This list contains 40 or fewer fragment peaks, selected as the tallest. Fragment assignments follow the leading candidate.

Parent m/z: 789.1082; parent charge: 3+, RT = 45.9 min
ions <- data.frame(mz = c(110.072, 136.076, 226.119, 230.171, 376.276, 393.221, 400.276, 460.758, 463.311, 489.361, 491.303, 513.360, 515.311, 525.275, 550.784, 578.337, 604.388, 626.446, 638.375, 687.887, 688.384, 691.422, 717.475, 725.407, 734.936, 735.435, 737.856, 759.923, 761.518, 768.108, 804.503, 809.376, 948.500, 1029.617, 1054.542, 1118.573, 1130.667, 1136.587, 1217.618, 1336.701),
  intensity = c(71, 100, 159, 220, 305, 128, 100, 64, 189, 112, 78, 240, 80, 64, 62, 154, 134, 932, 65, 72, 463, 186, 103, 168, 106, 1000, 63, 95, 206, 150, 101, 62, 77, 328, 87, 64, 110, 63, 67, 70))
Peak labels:
y1: 376.28
y2: 463.31
y3: 578.34
y4: 691.42
y5: 804.50
y7: 1029.62
y7^2+: 515.31
y8: 1130.67
b5: 688.38
b7: 948.50
b9: 1136.59
b11: 1336.70
b9-H2O: 1118.57
immonium Y: 136.08
tag ion: 230.17
Top hit: (tmt)-LSGSNPYTSVTPQIIN(deam)SK(tmt)
Estimated confidence: 99%
Monoisotopic mass: 2364.2942 Da | Mass error: +3.6 ppm | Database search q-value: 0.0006 | Neutral mass: 2364.303 Da

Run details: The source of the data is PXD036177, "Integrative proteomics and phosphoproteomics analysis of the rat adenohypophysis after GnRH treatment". Sample origin: Rattus norvegicus. The enzyme used for digestion was trypsin. The measurements used Q Exactive HF as the mass spectrometer and HCD for fragmentation.